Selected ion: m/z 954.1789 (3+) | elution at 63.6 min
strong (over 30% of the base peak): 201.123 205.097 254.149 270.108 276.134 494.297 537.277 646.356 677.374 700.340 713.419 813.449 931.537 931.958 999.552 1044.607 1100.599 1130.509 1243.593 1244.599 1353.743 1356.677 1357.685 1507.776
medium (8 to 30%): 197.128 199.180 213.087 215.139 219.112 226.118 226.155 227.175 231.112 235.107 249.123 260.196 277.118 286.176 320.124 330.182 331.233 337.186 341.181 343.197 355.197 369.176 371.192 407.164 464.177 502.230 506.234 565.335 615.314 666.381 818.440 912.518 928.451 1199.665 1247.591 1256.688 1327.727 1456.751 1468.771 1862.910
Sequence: FKEAGITALLGSGFDPGVTSVFTAYALK
Confidence in the match: high
Modifications: none; Molecular formula: C134H206N30O39; Precursor mass error: +3.2 ppm; Share of listed intensity explained: 44%; Bond coverage: 16 of 27; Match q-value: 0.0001; Protein: Carboxynorspermidine synthase (LYS1, C7GAJ7); Species: Roseburia intestinalis; Order not fixed by the main ion series: F1-I6, T7-A8, G11-F14, L27-K28
Interpreted peaks: 254.149 [int PGV] | 260.196 [y2] | 270.108 [int DPG] | 286.176 [int ITA] | 320.124 [int GFD] | 331.233 [y3] | 343.197 [int AGIT] | 355.197 [int PGVT] | 369.176 [int DPGV] | 371.192 [int EAGI] | 494.297 [y4] | 565.335 [y5] | 646.356 [b6] | 666.381 [y6] | 677.374 [y13++] | 813.449 [y7] | 818.440 [b8] | 912.518 [y8] | 999.552 [y9] | 1044.607 [b10] | 1100.599 [y10] | 1199.665 [y11] | 1256.688 [y12] | 1353.743 [y13] | 1468.771 [y14] | 1507.776 [b15]

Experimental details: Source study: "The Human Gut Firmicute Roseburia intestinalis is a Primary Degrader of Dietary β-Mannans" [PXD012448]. Sample: Roseburia intestinalis L1-82. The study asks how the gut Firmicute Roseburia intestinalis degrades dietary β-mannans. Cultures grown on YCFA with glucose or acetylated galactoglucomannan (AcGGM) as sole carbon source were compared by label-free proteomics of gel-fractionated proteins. Digestion enzyme: trypsin. Run on Q Exactive, fragmented with HCD.